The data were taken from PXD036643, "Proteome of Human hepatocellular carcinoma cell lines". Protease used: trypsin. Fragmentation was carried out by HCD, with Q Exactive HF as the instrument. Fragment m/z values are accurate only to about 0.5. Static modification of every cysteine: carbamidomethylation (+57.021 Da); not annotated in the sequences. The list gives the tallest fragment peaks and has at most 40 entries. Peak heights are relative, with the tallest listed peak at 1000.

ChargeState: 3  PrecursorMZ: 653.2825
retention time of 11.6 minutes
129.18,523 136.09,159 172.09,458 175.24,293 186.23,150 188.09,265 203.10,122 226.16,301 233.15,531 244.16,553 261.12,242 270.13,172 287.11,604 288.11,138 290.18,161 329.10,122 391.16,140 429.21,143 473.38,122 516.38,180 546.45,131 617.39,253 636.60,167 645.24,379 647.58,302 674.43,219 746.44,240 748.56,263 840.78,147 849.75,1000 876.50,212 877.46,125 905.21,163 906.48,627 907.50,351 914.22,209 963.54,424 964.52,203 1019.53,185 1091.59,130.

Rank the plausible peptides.
MESDSDSDKSSDNSGLKR (confident)

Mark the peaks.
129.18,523 [?] 136.09,159 [?] 172.09,458 [?] 175.24,293 [y1] 186.23,150 [?] 188.09,265 [?] 203.10,122 [?] 226.16,301 [?] 233.15,531 [a2] 244.16,553 [?] 261.12,242 [b2] 270.13,172 [?] 287.11,604 [?] 288.11,138 [?] 290.18,161 [?] 329.10,122 [?] 391.16,140 [?] 429.21,143 [?] 473.38,122 [y4] 516.38,180 [?] 546.45,131 [y10^2+] 617.39,253 [?] 636.60,167 [?] 645.24,379 [?] 647.58,302 [?] 674.43,219 [y6] 746.44,240 [?] 748.56,263 [y14^2+] 840.78,147 [?] 849.75,1000 [y16^2+] 876.50,212 [y8] 877.46,125 [y8 13C] 905.21,163 [?] 906.48,627 [?] 907.50,351 [?] 914.22,209 [y17^2+] 963.54,424 [y9] 964.52,203 [y9 13C] 1019.53,185 [?] 1091.59,130 [y10].

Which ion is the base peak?
m/z 849.75 represents y16^2+, namely the last 16 residues (SDSDSDKSSDNSGLKR), charge 2+.

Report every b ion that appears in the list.
b2.

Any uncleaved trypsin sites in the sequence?
Count: 2. Location: after K9 and K17.